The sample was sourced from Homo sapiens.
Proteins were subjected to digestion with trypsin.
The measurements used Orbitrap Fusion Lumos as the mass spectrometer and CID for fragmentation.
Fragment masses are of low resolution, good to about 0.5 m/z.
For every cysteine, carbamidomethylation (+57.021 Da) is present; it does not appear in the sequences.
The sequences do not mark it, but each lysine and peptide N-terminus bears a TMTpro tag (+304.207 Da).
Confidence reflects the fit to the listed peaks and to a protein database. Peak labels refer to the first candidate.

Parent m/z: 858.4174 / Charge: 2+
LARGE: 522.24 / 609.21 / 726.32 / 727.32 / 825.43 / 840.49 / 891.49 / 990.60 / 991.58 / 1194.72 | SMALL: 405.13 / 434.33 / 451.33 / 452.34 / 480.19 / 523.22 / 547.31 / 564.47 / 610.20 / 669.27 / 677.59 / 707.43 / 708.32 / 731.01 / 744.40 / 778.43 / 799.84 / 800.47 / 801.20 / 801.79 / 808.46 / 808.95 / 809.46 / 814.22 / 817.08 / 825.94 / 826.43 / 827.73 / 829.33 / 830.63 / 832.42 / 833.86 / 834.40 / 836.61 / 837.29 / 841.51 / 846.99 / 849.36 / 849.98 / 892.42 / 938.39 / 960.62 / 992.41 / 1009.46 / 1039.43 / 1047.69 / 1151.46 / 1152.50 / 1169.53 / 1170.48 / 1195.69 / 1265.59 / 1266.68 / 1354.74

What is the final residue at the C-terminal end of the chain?
Valine [V].

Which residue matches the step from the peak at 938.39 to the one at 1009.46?
The spacing comes out at 71.07. That corresponds to alanine (A), residue mass 71.04.

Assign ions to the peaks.
434.33 = b1 | 522.24 = y4 | 523.22 = y4 isotope | 547.31 = b2 | 669.27 = y5 | 707.43 = b3 | 708.32 = y6-H2O | 726.32 = y6 | 727.32 = y6 isotope | 778.43 = b4 | 825.43 = y7 | 891.49 = b5 | 892.42 = b5 isotope | 938.39 = y8 | 990.60 = b6 | 991.58 = b6 isotope | 1009.46 = y9 | 1047.69 = b7 | 1151.46 = y10-H2O | 1169.53 = y10 | 1170.48 = y10 isotope | 1194.72 = b8 | 1195.69 = b8 isotope | 1354.74 = b9

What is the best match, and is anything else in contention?
#1 EICALVGFCDEV (prob. 99%)

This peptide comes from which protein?
Prosaposin (PSAP, P07602), residues 263 to 274.